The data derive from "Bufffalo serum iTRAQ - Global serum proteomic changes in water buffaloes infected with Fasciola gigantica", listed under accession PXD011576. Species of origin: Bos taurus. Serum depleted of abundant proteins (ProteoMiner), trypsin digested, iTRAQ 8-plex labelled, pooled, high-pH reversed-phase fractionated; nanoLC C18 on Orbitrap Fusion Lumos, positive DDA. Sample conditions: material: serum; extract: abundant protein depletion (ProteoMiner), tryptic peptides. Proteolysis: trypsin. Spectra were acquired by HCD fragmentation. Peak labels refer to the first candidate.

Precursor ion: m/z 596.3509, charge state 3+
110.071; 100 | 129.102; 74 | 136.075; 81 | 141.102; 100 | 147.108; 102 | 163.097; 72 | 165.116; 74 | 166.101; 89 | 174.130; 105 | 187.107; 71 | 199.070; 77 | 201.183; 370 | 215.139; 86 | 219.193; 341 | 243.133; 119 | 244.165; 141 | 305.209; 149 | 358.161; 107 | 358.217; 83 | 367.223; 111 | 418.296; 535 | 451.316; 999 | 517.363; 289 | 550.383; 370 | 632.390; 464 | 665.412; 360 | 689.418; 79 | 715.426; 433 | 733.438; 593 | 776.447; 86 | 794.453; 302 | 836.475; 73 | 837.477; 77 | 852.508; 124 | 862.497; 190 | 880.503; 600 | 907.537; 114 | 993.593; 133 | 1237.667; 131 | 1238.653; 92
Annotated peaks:
mz,ion
451.32,y(1)+ +K[iTRAQ8plex]
550.38,y(2)+ +V
665.41,y(3)+ +D
794.45,y(4)+ +E
907.54,y(5)+ +L
418.30,b(1)+ +[iTRAQ8plex]-L
517.36,b(2)+ +V
632.39,b(3)+ +D
733.44,b(4)+ +T
880.50,b(5)+ +F
993.59,b(6)+ +L
1237.67,b(8)+ +ED
776.45,y(4)-H2O+
715.43,b(4)-H2O+
862.50,b(5)-H2O+
852.51,a(5)+
215.14,LE-CO internal
243.13,LE internal
358.16,LED internal
Rank 1: [iTRAQ8plex]-LVDTFLEDVK[iTRAQ8plex] - 99%
Formula: C68[13C]14H135N17[15N]2O24; Calculated monoisotopic mass: 1786.0338 Da; Cleavages seen: 9 of 9; Source protein: Alpha-1-antiproteinase (SERPINA1, P34955); Neutral mass: 1786.031 Da; Order not shown by the fragments: none